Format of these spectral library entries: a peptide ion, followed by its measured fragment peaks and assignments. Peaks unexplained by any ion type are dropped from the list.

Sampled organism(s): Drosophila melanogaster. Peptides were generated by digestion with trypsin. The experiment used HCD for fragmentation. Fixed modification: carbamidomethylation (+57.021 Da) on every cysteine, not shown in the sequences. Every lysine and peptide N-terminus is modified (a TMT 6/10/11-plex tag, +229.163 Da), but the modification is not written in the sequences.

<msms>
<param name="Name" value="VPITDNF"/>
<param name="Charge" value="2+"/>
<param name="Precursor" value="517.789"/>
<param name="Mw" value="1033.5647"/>
<MZ>120.081 166.086 183.149 189.087 199.071 211.144 217.082 230.170 263.103 301.243 312.192 329.238 426.291 427.219 511.381 539.375 755.450</MZ>
<y>55 9 11 5 2 3 5 82 3 46 2 100 10 3 12 15 3</y>
<assignment>"imm F" "y1+" "PI-CO internal" "TD-CO internal" "TD-H2O internal" "PI internal" "TD internal" "intact tag" "y2-NH3+" "a1+" "PIT internal" "b1+" "b2+" "PITD internal" "a3+" "b3+" "b5+"</assignment>
</msms>
Probability: 90%